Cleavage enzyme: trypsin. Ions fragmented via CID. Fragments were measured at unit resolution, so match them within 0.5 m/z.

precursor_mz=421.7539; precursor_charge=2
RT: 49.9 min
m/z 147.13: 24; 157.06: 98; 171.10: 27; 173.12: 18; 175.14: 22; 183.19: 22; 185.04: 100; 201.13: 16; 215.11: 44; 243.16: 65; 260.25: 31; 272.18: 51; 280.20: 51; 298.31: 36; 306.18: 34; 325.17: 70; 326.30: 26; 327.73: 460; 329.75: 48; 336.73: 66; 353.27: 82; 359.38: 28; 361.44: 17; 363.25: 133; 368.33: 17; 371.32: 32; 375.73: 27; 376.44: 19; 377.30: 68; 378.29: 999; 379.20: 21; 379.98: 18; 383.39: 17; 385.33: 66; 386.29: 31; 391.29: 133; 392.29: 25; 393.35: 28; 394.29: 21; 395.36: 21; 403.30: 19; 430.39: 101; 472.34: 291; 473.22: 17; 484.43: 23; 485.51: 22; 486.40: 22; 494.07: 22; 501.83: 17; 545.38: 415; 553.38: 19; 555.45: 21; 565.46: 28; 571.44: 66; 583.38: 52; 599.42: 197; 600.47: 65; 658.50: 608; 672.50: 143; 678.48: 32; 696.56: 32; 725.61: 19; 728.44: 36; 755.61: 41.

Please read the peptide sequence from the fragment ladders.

The precursor ion (m/z 421.7539, charge 2+) has a neutral mass of 841.493 Da.

The y ladder begins at 19.018 (water plus a proton) and is read from the C-terminus:
y1 147.13: +128.11 = K/Q
y2 260.25: +113.12 = L/I
y3 359.38: +99.13 = V
y4 430.39: +71.01 = A
y5 545.38: +114.99 = D
y6 658.50: +113.12 = L/I
y7 755.61: +97.11 = P
Last y -> MH+ (whole peptide): 86.89 = S

b series, N-terminal end first, starting from the mass of a proton (1.007):
b2 185.04: +184.03 = a gap, perhaps A + L/I, or P + S
b3 298.31: +113.27 = L/I
b? 484.43: +186.12 = a gap, perhaps W, or A + D, or E + G, or S + V
b? 583.38: +98.95 = V
b? 696.56: +113.18 = L/I
From the end of the b ladder to the whole peptide (MH+, less water): 127.93 = K/Q

SPLDAVLK matches; calculated mass 841.491 Da. The steps do not tell L from I or K from Q, so the letters chosen there are not shown by the ladders.

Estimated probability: 99%
Peak annotations: 147.13 = y1 | 260.25 = y2 | 359.38 = y3 | 430.39 = y4 | 545.38 = y5 | 658.50 = y6 | 755.61 = y7 | 378.29 = y7^2 | 185.04 = b2 | 298.31 = b3 | 484.43 = b5 | 583.38 = b6 | 696.56 = b7 | 280.20 = b3-H2O | 678.48 = b7-H2O | 157.06 = a2